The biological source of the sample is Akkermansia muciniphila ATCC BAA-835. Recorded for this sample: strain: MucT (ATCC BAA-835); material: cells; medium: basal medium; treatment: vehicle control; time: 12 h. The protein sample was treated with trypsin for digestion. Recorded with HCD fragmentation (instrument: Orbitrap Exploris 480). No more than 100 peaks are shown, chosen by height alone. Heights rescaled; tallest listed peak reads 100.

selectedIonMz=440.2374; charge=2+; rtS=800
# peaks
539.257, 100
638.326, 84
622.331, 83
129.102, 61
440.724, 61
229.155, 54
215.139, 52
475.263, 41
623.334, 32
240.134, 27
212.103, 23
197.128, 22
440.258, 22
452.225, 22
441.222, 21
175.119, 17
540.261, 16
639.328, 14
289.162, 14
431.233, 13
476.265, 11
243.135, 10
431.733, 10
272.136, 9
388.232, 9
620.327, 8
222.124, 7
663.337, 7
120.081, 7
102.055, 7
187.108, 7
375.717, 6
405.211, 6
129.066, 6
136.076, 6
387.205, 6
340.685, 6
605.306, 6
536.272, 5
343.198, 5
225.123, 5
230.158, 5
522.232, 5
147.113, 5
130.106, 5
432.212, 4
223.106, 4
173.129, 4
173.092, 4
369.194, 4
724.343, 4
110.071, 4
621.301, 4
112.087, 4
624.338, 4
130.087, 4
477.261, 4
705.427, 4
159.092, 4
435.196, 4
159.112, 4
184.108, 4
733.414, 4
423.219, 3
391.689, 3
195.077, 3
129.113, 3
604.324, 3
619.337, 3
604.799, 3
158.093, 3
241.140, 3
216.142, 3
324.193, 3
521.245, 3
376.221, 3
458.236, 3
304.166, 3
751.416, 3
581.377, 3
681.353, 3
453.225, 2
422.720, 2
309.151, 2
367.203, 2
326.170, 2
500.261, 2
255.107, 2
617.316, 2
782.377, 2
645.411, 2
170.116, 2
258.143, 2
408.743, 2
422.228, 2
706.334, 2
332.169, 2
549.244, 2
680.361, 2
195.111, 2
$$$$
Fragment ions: 175.119 is y1 | 289.162 is y2 | 388.232 is y3 | 475.263 is y4 | 622.331 is y5 | 375.717 is y6++ | 258.143 is b2 | 405.211 is b3 | 158.093 is y1-NH3 | 272.136 is y2-NH3 | 458.236 is y4-NH3 | 604.324 is y5-H2O | 605.306 is y5-NH3 | 367.203 is y6-NH3++ | 240.134 is b2-H2O | 387.205 is b3-H2O | 102.055 is a1 | 431.233 is parent-H2O++ | 112.087 is immonium R-NH3 | 120.081 is immonium F | 129.113 is immonium R | 241.140 is b2-H2O M+1 | 376.221 is y6++ M+1 | 431.733 is parent-H2O++ M+1 | 476.265 is y4 M+1 | 623.334 is y5 M+1 | 624.338 is y5 M+2
ID: EKFSVNR
Probability correct: 0.99
Mods: none
Formula: C38H62N12O12
Precursor mass error: -0.9 ppm
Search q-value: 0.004
Protein: Small ribosomal subunit protein uS10 (rpsJ, B2UMU1)
Residues: 47-53
Neutral mass: 878.460 Da
Residues whose order the peaks leave open: none